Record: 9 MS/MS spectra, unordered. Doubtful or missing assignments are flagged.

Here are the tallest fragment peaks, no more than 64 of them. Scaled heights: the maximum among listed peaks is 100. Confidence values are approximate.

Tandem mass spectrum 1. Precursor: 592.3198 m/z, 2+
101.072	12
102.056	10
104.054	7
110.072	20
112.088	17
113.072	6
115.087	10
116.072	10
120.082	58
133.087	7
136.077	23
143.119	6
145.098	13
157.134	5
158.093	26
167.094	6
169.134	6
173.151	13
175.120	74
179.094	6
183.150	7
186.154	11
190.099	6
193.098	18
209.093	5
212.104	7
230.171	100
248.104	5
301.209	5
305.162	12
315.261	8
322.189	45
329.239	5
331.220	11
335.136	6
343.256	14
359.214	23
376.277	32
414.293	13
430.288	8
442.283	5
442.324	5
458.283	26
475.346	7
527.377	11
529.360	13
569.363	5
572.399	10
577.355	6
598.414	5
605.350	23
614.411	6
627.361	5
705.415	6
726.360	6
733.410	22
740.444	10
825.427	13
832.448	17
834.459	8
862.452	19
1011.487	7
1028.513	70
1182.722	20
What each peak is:
175.120  y1 +R
322.189  y2 +F
726.360  y5 +FQE
825.427  y6 +V
359.214  b1 +[TMT6plex]-E
458.283  b2 +V
605.350  b3 +F
733.410  b4 +Q
862.452  b5 +E
158.093  y1-17
305.162  y2-17
331.220  a1
430.288  a2
577.355  a3
705.415  a4
834.459  a5
101.072  Q immonium
102.056  E immonium
112.088  R-17 immonium
120.082  F immonium
230.171  tag ion
Assignment: [TMT6plex]-EVFQEFR - confident, 99%
Precursor error: +1.2 ppm | Cleavages seen: 6 of 6 | Source protein: Intracellular poly(3-hydroxybutyrate) depolymerase (phaZ1, Q0KCI0) | Residues: 318-324 | Organism: Cupriavidus necator | Observed mass: 1182.625 Da

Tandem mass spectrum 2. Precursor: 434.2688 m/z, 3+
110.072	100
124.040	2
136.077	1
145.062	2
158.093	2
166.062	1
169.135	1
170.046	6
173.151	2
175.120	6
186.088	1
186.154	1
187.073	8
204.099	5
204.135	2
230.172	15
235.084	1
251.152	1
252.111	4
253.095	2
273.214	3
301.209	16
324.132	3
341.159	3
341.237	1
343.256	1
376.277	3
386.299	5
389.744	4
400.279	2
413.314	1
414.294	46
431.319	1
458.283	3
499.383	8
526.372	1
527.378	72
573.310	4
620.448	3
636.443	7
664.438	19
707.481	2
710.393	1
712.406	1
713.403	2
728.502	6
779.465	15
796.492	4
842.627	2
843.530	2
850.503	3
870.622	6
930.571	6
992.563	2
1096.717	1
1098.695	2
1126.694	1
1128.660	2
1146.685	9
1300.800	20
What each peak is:
175.120  y1 +R
728.502  y4 +K[TMT6plex]PV
843.530  y5 +D
343.256  b1 +[TMT6plex]-I
458.283  b2 +D
573.310  b3 +D
930.571  b4 +K[TMT6plex]
1126.694  b6 +PV
158.093  y1-17
1098.695  a6
1300.800  p
230.172  tag ion
Assignment: [TMT6plex]-IDDK[TMT6plex]PVR - fairly confident, 85% / [TMT6plex]-LDDK[TMT6plex]PVR - doubtful, 5%
Precursor error: -5.4 ppm | Cleavages seen: 5 of 6 | Observed mass: 1299.785 Da

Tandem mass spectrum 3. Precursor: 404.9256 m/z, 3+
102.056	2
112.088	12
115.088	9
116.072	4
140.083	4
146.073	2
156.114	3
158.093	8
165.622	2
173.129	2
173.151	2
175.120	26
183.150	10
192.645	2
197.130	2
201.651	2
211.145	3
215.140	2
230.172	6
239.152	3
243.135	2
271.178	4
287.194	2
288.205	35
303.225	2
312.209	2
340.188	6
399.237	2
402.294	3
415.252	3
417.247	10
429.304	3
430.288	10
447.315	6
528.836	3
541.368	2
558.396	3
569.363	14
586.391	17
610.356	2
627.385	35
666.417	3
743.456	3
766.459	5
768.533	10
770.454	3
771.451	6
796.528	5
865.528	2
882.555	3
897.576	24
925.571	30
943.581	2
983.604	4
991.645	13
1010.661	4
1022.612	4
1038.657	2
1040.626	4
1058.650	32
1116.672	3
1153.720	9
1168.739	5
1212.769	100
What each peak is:
175.120  y1 +R
288.205  y2 +I
417.247  y3 +E
627.385  y5 +PI
882.555  y7 +VR
430.288  b2 +[TMT6plex]-TV
586.391  b3 +R
796.528  b5 +PI
925.571  b6 +E
1038.657  b7 +I
158.093  y1-17
271.178  y2-17
399.237  y3-18
610.356  y5-17
766.459  y6-17
865.528  y7-17
569.363  b3-17
666.417  b4-17
303.225  a1
402.294  a2
558.396  a3
768.533  a5
897.576  a6
1010.661  a7
1212.769  p
183.150  internal PI-28
211.145  internal PI
215.140  internal IE-28
243.135  internal IE
340.188  internal PIE
102.056  E immonium
112.088  R-17 immonium
230.172  tag ion
Assignment: [TMT6plex]-TVRPIEIR - confident, 99%
Precursor error: -0.3 ppm | Cleavages seen: 6 of 7 | Source protein: Polyribonucleotide nucleotidyltransferase (pnp, Q0KCT4) | Residues: 325-332 | Organism: Cupriavidus necator | Observed mass: 1211.755 Da

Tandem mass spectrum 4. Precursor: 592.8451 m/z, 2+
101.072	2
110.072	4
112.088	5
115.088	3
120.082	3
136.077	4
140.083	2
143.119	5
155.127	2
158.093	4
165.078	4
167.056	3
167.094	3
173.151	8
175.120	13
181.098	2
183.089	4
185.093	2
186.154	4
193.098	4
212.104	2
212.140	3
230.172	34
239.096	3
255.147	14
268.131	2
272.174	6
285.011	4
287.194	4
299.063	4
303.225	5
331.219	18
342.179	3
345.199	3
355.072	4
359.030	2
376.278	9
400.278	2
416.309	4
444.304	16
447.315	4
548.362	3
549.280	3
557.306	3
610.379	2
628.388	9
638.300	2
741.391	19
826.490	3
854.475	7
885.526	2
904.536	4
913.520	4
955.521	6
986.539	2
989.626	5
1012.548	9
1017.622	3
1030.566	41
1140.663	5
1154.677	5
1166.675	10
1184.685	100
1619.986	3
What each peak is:
175.120  y1 +R
272.174  y2 +P
557.306  y5 +PTS
741.391  y7 +PS
854.475  y8 +L
331.219  b1 +[TMT6plex]-T
444.304  b2 +L
628.388  b4 +PS
826.490  b6 +PT
913.520  b7 +S
158.093  y1-17
255.147  y2-17
342.179  y3-17
610.379  b4-18
303.225  a1
416.309  a2
885.526  a7
1184.685  p
112.088  R-17 immonium
230.172  tag ion
Assignment: [TMT6plex]-TLPSPTSPR - confident, 99%
Precursor error: -0.6 ppm | Cleavages seen: 6 of 8 | Source protein: GNAT family N-acetyltransferase (H16_A1458, Q0KBM8) | Residues: 2-10 | Organism: Cupriavidus necator | Observed mass: 1183.676 Da

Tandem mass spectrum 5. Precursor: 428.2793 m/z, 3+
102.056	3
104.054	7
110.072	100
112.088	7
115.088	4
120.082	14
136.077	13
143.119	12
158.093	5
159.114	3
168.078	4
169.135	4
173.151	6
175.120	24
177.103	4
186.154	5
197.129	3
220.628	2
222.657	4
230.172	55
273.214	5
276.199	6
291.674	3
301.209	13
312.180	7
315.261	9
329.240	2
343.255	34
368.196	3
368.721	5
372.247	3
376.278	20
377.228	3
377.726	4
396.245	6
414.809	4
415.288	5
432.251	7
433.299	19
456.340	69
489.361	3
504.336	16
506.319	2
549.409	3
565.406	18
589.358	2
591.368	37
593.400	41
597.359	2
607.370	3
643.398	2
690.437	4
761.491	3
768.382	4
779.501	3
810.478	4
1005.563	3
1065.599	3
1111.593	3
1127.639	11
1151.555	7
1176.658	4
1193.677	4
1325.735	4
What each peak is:
376.278  y1 +K[TMT6plex]
433.299  y2 +G
504.336  y3 +A
591.368  y4 +S
690.437  y5 +V
343.255  b1 +[TMT6plex]-L
456.340  b2 +L
593.400  b3 +H
779.501  b5 +VS
415.288  y2-18
810.478  y6-17
761.491  b5-18
315.261  a1
565.406  a3
110.072  H immonium
230.172  tag ion
Assignment: [TMT6plex]-LLHVSAGK[TMT6plex] - confident, 99%
Precursor error: -1.1 ppm | Cleavages seen: 7 of 7 | Source protein: Peptide chain release factor 3 (prfC, Q0JY21) | Residues: 335-342 | Organism: Cupriavidus necator | Observed mass: 1281.816 Da

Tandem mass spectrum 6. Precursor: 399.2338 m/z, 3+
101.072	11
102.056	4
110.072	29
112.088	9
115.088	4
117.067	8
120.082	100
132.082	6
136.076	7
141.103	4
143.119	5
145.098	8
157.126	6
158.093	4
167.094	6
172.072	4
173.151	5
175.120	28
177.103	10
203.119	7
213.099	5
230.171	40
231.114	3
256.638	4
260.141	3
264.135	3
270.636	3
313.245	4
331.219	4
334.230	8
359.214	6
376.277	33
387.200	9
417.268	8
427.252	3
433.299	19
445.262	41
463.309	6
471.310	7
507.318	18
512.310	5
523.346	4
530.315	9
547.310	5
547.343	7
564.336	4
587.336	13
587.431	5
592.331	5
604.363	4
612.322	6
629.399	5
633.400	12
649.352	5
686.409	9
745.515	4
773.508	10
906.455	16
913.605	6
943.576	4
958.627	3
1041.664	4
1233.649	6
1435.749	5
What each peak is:
376.277  y1 +K[TMT6plex]
433.299  y2 +G
547.343  y3 +N
604.363  y4 +G
445.262  b2 +[TMT6plex]-SQ
592.331  b3 +F
649.352  b4 +G
530.315  y3-17
587.336  y4-17
427.252  b2-18
417.268  a2
564.336  a3
101.072  Q immonium
120.082  F immonium
230.171  tag ion
Assignment: [TMT6plex]-SQFGNGK[TMT6plex] - confident, 98%
Precursor error: +2.8 ppm | Cleavages seen: 5 of 6 | Source protein: peptidylprolyl isomerase (H16_A1514, Q0KBH5) | Residues: 123-129 | Organism: Cupriavidus necator | Observed mass: 1194.680 Da

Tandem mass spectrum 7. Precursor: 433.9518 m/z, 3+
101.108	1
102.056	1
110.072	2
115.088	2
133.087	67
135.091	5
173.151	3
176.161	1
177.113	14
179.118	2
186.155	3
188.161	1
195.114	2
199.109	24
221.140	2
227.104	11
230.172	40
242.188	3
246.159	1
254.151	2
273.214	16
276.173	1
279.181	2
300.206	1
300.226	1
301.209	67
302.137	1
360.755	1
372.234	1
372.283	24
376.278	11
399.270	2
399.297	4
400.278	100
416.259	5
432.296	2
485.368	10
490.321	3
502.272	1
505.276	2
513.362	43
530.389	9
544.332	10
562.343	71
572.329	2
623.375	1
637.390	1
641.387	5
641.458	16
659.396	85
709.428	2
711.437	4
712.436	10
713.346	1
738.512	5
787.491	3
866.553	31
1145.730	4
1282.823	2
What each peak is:
376.278  y1 +K[TMT6plex]
787.491  y6
301.209  b1 +[TMT6plex]-A
400.278  b2 +V
513.362  b3 +I
273.214  a1
372.283  a2
485.368  a3
230.172  tag ion
Assignment: [TMT6plex]-AVIVSAPGK[TMT6plex] - leaning, 80%
Observed mass: 1298.834 Da

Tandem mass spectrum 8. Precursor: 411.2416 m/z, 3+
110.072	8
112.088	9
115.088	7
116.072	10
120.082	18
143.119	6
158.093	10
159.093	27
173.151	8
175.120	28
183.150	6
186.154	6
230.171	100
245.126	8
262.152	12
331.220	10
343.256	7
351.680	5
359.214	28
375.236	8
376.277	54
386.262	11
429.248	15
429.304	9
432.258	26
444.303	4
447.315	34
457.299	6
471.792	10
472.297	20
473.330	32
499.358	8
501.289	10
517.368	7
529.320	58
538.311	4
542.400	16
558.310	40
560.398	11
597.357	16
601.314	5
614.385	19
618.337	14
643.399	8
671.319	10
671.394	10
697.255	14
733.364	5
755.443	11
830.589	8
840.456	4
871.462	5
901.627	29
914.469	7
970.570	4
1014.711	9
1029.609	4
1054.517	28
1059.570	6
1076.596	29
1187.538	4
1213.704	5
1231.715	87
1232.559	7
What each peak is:
175.120  y1 +R
262.152  y2 +S
375.236  y3 +I
432.258  y4 +G
618.337  y5 +W
733.364  y6 +D
343.256  b1 +[TMT6plex]-L
499.358  b2 +R
614.385  b3 +D
429.248  b5^2+ +WG
970.570  b6 +I
158.093  y1-17
245.126  y2-17
601.314  y5-17
871.462  y7-18
597.357  b3-17
840.456  b5-17
1231.715  p
112.088  R-17 immonium
159.093  W immonium
230.171  tag ion
Assignment: [TMT6plex]-LRDWGISR - confident, 99%
Precursor error: -0.5 ppm | Cleavages seen: 7 of 7 | Source protein: Leucine--tRNA ligase (leuS, Q0K707) | Residues: 903-910 | Organism: Cupriavidus necator | Observed mass: 1230.703 Da

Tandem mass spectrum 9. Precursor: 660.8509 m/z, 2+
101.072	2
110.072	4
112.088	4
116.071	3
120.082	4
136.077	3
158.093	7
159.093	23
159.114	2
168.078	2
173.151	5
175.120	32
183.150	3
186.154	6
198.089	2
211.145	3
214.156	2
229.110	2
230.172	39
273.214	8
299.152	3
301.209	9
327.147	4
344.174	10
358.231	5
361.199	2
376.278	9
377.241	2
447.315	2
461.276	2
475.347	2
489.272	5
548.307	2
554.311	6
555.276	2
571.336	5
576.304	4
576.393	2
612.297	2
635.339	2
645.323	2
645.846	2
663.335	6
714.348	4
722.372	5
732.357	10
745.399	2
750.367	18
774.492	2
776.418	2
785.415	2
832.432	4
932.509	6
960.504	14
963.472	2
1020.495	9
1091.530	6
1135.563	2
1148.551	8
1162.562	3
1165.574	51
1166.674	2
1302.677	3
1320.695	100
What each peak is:
175.120  y1 +R
361.199  y2 +W
571.336  y4 +PL
745.399  y6 +SS
832.432  y7 +S
963.472  y8 +M
1020.495  y9 +G
301.209  b1 +[TMT6plex]-A
358.231  b2 +G
489.272  b3 +M
576.304  b4 +S
663.335  b5 +S
750.367  b6 +S
960.504  b8 +PL
158.093  y1-17
344.174  y2-17
554.311  y4-17
645.323  b5-18
732.357  b6-18
273.214  a1
461.276  a3
548.307  a4
635.339  a5
722.372  a6
932.509  a8
1320.695  p
112.088  R-17 immonium
159.093  W immonium
230.172  tag ion
Assignment: [TMT6plex]-AGMSSSPLWR - confident, 99%
Precursor error: +1.0 ppm | Cleavages seen: 8 of 9 | Source protein: Large ribosomal subunit protein uL4 (rplD, Q0K620) | Residues: 74-83 | Organism: Cupriavidus necator | Observed mass: 1319.687 Da

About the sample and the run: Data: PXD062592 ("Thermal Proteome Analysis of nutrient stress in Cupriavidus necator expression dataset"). The sample was prepared from Cupriavidus necator H16. Protease used: trypsin. MS/MS acquired on Q Exactive. The peak lists were processed by MaxQuant, which moves fragments of known charge to their 1+ m/z.